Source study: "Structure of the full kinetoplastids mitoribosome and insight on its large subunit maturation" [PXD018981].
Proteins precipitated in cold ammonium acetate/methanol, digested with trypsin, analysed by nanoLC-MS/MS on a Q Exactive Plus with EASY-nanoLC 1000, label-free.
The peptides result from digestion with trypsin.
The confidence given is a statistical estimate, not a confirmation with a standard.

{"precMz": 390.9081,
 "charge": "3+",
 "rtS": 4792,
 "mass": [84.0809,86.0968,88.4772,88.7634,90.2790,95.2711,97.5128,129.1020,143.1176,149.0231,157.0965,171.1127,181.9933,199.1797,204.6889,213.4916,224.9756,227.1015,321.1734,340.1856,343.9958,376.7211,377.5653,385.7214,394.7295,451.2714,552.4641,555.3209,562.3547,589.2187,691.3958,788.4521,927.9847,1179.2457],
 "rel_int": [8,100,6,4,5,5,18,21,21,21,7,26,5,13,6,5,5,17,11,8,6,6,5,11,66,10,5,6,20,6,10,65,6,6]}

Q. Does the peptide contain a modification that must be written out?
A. Modifications to report: none.

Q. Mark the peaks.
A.
84.0809,immonium K-NH3
86.0968,immonium L/I
129.1020,a2
143.1176,int. GL-CO
157.0965,b2
171.1127,int. GL
227.1015,int. PE
321.1734,y3
340.1856,int. LPE
385.7214,y7-H2O^2+
394.7295,y7^2+
451.2714,y8^2+
562.3547,y5
691.3958,y6
788.4521,y7

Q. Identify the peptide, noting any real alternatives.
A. VGLLPELKSSK (almost certain)

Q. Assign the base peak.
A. Identity of m/z 86.0968: immonium L/I - the immonium ion of leucine or isoleucine.

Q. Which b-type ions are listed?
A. b2.

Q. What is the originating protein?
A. Uncharacterized protein (C4B63_8g195, A0A2V2VUP5, Trypanosoma cruzi), residues 258 to 268 (shared; other genes: 3).